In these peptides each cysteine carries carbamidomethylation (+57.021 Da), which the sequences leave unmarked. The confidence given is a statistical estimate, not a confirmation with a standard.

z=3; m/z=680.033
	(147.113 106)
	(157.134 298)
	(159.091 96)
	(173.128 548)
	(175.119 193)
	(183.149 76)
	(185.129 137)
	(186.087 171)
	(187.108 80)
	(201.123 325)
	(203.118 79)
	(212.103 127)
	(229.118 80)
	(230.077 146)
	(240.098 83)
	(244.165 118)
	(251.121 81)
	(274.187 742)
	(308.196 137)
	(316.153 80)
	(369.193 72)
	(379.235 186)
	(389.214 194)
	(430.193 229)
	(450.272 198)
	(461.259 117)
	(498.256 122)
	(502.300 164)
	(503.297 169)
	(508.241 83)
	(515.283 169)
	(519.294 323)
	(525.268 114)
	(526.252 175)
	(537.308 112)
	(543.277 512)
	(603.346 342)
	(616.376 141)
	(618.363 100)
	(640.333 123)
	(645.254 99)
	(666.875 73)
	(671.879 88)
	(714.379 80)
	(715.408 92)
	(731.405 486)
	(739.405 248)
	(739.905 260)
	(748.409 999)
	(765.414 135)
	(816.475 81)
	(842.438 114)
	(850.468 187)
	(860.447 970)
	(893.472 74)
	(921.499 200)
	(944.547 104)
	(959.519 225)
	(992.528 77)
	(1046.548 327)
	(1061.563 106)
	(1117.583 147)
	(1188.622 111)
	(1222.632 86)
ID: TVDNIPPLAASVEQTLDVR
Reliability: confident
Modified residues: none
Intensity explained: 76%
Cleavages seen: 16 of 18
Protein match: E3 ubiquitin-protein ligase Topors (TOPORS, Q9NS56)
Position in protein: 981-999
Organism: Homo sapiens
Order taken from the database: T1-V2, P7-L8
Peak labels: int LA-CO at 157.134, a2 at 173.128, y1 at 175.119, int LA at 185.129, int SV at 187.108, b2 at 201.123, int VE at 229.118, int DN at 230.077, y2 at 274.187, int IPP at 308.196, b3 at 316.153, int PPLA at 379.235, y3 at 389.214, b4 at 430.193, int PPLAA at 450.272, y4 at 502.300, a5 at 515.283, b5-H2O at 525.268, b5-NH3 at 526.252, b5 at 543.277, y5 at 603.346, b6 at 640.333, y6-NH3 at 714.379, y6 at 731.405, y14-H2O++ at 739.405, y14-H2O++ M+1 at 739.905, y14++ at 748.409, y7-H2O at 842.438, b8 at 850.468, y7 at 860.447, b9 at 921.499, y8 at 959.519, y9 at 1046.548, b11-H2O at 1061.563, y10 at 1117.583, y11 at 1188.622

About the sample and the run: Material from Homo sapiens was analysed. For digestion, trypsin was used. Fragmentation was done with HCD.